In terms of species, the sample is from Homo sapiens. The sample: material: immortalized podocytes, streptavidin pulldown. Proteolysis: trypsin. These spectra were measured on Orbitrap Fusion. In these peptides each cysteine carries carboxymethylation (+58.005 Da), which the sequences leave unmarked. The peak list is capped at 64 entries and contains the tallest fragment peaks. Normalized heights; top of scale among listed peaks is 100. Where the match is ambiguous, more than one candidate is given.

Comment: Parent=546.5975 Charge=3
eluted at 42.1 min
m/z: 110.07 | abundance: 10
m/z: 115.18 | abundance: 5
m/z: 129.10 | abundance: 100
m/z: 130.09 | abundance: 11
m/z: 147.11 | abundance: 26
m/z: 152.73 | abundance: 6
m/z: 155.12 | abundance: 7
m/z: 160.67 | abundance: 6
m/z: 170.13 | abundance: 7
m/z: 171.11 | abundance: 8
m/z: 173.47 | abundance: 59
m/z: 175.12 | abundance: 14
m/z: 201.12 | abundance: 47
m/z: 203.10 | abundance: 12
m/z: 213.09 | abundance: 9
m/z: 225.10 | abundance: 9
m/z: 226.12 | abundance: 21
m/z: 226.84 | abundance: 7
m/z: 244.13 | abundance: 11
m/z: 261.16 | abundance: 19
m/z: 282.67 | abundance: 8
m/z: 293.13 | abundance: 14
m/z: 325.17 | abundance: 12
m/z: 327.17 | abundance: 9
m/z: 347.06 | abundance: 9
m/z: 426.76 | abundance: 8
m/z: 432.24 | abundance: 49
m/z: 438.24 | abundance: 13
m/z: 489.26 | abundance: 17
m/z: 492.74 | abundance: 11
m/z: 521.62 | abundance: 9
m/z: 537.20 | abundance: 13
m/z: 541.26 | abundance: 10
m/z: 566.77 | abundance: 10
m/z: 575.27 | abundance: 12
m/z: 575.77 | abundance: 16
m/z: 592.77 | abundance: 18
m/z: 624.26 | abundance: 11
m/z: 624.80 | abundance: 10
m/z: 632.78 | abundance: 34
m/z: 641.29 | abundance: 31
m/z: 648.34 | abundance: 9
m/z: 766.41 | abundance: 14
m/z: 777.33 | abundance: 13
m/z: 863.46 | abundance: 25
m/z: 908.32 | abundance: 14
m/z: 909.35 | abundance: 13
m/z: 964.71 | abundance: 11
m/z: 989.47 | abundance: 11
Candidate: not identified
Measured neutral mass: 1636.771 Da